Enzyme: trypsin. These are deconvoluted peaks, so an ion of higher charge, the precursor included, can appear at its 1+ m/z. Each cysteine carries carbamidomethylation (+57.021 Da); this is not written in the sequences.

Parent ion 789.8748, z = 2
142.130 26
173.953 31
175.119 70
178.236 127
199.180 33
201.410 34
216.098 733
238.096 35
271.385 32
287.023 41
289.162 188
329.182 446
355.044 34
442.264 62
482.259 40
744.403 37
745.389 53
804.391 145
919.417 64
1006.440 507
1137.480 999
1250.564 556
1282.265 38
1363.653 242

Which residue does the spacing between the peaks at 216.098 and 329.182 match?
Gap 113.084: leucine or isoleucine (L/I), residue mass 113.084.

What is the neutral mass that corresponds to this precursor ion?
Evaluating 2 × (m/z − 1.00728) gives 1577.735 Da.

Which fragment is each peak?
175.119 y1, 216.098 b2, 289.162 y2, 329.182 b3, 442.264 b4, 804.391 y7, 919.417 y8, 1006.440 y9, 1137.480 y10, 1250.564 y11, 1363.653 y12

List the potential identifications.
{"SQLIMSDSEALDNR": "99%"}